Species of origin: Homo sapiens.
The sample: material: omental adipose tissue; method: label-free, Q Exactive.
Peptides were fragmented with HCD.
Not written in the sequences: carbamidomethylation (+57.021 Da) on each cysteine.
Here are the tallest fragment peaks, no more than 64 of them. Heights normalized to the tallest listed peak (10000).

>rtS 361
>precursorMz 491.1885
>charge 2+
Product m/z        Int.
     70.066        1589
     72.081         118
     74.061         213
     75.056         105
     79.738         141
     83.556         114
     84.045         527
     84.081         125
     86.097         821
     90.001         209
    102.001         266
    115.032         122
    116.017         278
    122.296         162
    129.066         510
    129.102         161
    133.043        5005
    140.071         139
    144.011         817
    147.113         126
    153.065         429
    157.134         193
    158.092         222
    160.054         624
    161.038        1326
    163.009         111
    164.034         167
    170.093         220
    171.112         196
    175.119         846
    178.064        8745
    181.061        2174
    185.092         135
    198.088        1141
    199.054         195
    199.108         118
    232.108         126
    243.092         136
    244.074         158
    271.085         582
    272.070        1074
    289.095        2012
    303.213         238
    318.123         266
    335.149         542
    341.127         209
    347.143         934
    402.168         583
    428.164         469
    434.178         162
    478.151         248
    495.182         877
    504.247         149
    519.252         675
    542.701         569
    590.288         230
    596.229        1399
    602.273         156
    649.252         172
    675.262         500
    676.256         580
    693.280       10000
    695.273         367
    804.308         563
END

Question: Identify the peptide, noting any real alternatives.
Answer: CQPTCCR (very strong, 99%)

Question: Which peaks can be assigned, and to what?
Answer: 70.066 (imm. P) | 74.061 (imm. T) | 84.045 (imm. Q-NH3) | 133.043 (a1) | 158.092 (y1-NH3) | 171.112 (PT-CO internal) | 175.119 (y1) | 199.108 (PT internal) | 271.085 (b2-H2O) | 272.070 (b2-NH3) | 289.095 (b2) | 318.123 (y2-NH3) | 335.149 (y2) | 347.143 (y5 2+) | 402.168 (y6-H2O 2+) | 478.151 (y3-NH3) | 495.182 (y3) | 596.229 (y4) | 675.262 (y5-H2O) | 676.256 (y5-NH3) | 693.280 (y5) | 804.308 (y6-NH3)